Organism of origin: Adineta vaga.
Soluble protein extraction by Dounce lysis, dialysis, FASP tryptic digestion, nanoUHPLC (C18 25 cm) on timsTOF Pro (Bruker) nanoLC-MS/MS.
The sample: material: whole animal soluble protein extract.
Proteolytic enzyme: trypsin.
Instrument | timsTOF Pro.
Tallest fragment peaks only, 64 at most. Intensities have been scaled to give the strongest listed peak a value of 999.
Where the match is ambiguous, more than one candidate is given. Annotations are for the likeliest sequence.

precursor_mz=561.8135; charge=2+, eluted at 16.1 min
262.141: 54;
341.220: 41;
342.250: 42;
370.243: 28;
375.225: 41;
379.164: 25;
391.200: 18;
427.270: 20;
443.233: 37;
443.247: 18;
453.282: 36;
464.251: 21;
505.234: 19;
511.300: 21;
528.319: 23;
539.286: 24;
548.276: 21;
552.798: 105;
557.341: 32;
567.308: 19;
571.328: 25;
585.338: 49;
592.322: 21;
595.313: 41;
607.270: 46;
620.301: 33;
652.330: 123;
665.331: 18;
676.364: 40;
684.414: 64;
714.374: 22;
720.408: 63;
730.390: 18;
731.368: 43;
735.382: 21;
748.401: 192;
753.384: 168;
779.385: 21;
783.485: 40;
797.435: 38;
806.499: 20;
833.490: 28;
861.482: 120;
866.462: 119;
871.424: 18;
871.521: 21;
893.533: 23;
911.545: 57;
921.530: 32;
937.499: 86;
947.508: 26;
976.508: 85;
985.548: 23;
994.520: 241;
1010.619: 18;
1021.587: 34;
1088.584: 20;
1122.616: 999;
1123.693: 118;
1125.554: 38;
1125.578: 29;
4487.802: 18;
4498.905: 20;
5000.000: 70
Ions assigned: y2 +DK 262.141 | y3 +I 375.225 | y5 +GY 595.313 | y6 +G 652.330 | y7 +T 753.384 | y8 +L 866.462 | y9 +A 937.499 | y10 +G 994.520 | b4 370.243 | b6 +TG 528.319 | b7 +G 585.338 | b8 +Y 748.401 | b9 +I 861.482 | b10 +D 976.508 | b5-H2O 453.282 | b8-H2O 730.390 | b8-NH3 731.368 | a4 342.250 | a7 557.341 | a8 720.408 | a9 833.490 | precursor-H2O^2 552.798 | precursor 1122.616 | int. TGGY 379.164 | int. GGYI 391.200
First choice: KGALTGGYIDK
ID confidence: secure, 99%
Molecular formula: C50H83N13O16
Backbone bonds with an ion: 10 of 10
Observed mass: 1121.612 Da
Residues whose order the peaks leave open: none